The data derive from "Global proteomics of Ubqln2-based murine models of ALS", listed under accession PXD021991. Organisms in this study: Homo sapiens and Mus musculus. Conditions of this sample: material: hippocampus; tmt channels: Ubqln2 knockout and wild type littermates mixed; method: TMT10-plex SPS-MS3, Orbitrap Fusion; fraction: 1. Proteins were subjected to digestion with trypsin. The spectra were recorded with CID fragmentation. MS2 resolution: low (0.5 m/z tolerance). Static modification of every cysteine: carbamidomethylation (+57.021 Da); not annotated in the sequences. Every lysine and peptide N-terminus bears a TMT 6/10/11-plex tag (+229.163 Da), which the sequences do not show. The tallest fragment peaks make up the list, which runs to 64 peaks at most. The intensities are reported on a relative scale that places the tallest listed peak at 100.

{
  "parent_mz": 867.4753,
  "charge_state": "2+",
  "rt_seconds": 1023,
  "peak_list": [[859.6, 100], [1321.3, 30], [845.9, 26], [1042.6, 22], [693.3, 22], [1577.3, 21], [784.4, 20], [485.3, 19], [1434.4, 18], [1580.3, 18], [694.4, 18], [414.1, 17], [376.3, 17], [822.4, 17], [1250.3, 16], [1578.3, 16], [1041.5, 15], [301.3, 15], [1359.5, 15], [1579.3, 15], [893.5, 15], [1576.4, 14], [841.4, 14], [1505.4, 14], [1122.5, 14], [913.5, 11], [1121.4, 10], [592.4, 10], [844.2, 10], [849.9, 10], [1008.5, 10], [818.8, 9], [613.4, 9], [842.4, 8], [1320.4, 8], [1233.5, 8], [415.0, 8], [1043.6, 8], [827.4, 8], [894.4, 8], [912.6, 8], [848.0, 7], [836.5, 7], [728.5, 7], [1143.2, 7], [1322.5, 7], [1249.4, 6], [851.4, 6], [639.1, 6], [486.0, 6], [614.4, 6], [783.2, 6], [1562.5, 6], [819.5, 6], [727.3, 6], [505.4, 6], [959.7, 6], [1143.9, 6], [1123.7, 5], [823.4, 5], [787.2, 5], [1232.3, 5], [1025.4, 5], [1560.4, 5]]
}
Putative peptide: ALAQNNAETSEK [confident, 99%]
Mods: only the fixed ones; Calculated monoisotopic mass: 1732.9361 Da; Mass error: -0.0 ppm; Intensity explained: 27%; Bonds covered: 11 of 11; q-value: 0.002; Neutral mass: 1732.936 Da; Peptide ends: one end was not made by the enzyme
Fragment ions: 693.3 (y4), 485.3 (b3), 414.1 (b2), 376.3 (y1), 822.4 (y5), 1041.5 (b8), 301.3 (b1), 893.5 (y6), 841.4 (b6), 1121.4 (y8), 592.4 (y3), 613.4 (b4), 842.4 (b6 13C), 912.6 (b7), 1249.4 (y9), 727.3 (b5), 505.4 (y2)